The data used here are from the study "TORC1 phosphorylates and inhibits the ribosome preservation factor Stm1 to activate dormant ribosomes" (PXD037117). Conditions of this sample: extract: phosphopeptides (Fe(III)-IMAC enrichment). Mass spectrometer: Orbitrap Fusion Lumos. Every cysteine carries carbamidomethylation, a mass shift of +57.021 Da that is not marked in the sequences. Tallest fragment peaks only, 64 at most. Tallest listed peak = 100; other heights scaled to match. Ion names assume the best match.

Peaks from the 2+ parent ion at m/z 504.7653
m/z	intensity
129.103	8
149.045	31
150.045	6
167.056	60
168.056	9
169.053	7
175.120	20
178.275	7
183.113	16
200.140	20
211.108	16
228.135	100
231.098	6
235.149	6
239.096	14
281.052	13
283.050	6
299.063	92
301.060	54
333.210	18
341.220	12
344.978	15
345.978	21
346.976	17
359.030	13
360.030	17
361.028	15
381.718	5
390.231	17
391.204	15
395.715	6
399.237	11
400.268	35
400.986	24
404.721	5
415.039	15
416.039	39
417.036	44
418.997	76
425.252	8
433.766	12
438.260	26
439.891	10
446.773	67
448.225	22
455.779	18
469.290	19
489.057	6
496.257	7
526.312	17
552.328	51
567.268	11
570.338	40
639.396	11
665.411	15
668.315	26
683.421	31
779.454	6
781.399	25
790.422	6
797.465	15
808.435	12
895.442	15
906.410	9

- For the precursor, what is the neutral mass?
  Neutral mass = 2 × (m/z − 1.00728) = 1007.516 Da.

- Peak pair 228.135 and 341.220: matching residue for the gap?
  The gap amounts to 113.085; the matching residue is leucine or isoleucine (L/I) at residue mass 113.084.

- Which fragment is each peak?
  y1 175.120, y3 400.268, y4 567.268, y5 668.315, y6 781.399, y6 2+ 391.204, y7 895.442, y7 2+ 448.225, b2 228.135, b3 341.220, y4-H3PO4 469.290, y4-H3PO4 2+ 235.149, y5-H3PO4 570.338, y6-H3PO4 683.421, y7-H3PO4 797.465, y7-H3PO4 2+ 399.237, b2-NH3 211.108, a2 200.140, parent-H3PO4 2+ 455.779, parent-NH3 2+ 496.257

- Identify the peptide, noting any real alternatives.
  LNLTS(+79.97)PKR [0.99]

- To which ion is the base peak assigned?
  The annotation at m/z 228.135 is b2, which stands for the first 2 residues (LN), charge 1+.

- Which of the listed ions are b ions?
  b2 and b3.

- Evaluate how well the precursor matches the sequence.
  Against the calculated m/z of 504.7655, the error is -0.4 ppm.

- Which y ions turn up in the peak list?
  y1, y3, y4, y5, y6 and y7.